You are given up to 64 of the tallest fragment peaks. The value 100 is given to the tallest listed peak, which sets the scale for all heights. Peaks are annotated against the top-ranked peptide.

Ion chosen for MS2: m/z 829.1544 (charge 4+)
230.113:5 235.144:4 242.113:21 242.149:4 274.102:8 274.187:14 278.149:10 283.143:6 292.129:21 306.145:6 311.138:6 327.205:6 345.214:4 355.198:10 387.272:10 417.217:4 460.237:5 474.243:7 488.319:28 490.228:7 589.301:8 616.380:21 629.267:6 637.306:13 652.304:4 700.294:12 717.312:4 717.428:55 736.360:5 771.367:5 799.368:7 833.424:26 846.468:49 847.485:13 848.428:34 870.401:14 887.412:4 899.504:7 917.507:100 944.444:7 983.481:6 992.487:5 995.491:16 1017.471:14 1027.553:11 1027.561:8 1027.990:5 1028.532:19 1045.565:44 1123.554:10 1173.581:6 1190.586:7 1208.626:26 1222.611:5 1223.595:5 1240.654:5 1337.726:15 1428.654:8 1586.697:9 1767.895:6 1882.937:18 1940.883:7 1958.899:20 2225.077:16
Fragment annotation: 917.51: y8, 717.43: y6, 846.47: y7, 1045.57: y9, 488.32: y4, 1208.63: y10, 616.38: y5, 292.13: YQ internal, 242.11: b3-H2O, 1958.90: b20, 1028.53: y9-NH3, 2225.08: y20, 274.19: y2, 1027.55: y9-H2O, 355.20: b4-H2O, 387.27: y3, 274.10: SGE internal, 899.50: y8-H2O, 1940.88: b20-H2O, 944.44: b19²⁺, 283.14: FY-CO internal, 311.14: FY internal, 230.11: TQ internal, 460.24: b5, 1027.99: y18²⁺, 887.41: b18²⁺, 242.15: QL internal
Candidates, best first: {"ATSISGESDQLGLGGRDENAFYQAETQTLVR": "99%"}
Bonds covered: 15 of 30
Neutral mass: 3312.588 Da

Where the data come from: The specimen is from Verticillium dahliae JR2. Conditions of this sample: strain: JR2; material: mycelium; medium: potato dextrose medium; time: 5 days growth; extract: GFP-Trap pull-down eluate. The protein sample was treated with trypsin for digestion. Instrument used: Q Exactive HF. Charge deconvolution was applied to those fragments whose charge was readable.